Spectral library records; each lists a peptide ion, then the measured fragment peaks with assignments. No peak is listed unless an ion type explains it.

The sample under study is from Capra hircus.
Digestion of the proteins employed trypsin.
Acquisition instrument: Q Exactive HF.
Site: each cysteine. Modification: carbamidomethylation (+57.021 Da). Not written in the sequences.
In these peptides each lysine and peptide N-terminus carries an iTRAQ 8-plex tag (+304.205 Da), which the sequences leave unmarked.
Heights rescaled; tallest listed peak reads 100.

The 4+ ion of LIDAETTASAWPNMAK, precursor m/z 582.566
102.055|26 = imm E
104.053|22 = imm M
159.077|12 = internal-AS
159.091|100 = imm W
173.093|7 = internal-TA
184.108|7 = internal-PN-CO
187.070|6 = internal-DA
212.103|41 = internal-PN
229.118|8 = internal-ID
305.209|24 = intact tag
418.293|81 = b1
451.314|65 = y1
522.351|38 = y2
531.377|23 = b2
646.403|69 = b3
653.390|15 = y3
717.442|32 = b4
767.437|11 = y4
846.481|22 = b5
864.492|19 = y5
929.517|7 = b6-H2O
Match probability: 99%

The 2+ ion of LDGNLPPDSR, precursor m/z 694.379
112.087|7 = imm R-NH3
158.093|7 = y1-NH3
175.119|13 = y1
245.123|7 = y2-NH3
262.151|100 = y2
310.138|9 = internal-PPD
418.295|17 = b1
533.317|20 = b2
554.257|15 = y5-NH3
571.283|17 = y5
676.393|6 = a4
704.384|31 = b4
817.466|9 = b5
855.431|28 = y8
970.460|10 = y9
Match probability: 99%